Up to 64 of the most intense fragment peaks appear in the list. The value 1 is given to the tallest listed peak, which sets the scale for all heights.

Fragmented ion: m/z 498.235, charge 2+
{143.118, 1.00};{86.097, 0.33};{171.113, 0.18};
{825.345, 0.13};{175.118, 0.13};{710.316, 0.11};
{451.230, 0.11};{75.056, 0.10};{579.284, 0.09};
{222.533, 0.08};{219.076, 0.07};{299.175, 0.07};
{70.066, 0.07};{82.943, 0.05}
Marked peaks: {"y1+": 175.118, "y3+": 451.230, "y4+": 579.284, "y5+": 710.316, "y6+": 825.345, "b2+": 171.113, "a2+": 143.118, "imm L/I": 86.097}
Putative peptide: GIDMQFER
How sure: near certain, 99%
Mods: none
Calculated mass: 994.4542 Da
Backbone bonds with an ion: 5 of 7
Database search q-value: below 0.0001
From protein: Phosphate import ATP-binding protein PstB 2 (pstB2, Q97Q34)
Residues: 38-45
Neutral mass: 994.455 Da
Order taken from the database: G1-I2, F6-E7

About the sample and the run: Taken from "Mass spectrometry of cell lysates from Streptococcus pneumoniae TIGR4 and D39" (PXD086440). The study's record names Streptococcus pneumoniae TIGR4 and Streptococcus pneumoniae D39. Sample details: strain: TIGR4; genotype: wild type; material: cell lysate; extract: size-exclusion fractions 4-5, >10 kDa, SDS-PAGE band. Cleaved with trypsin. Instrument used: Q Exactive HF.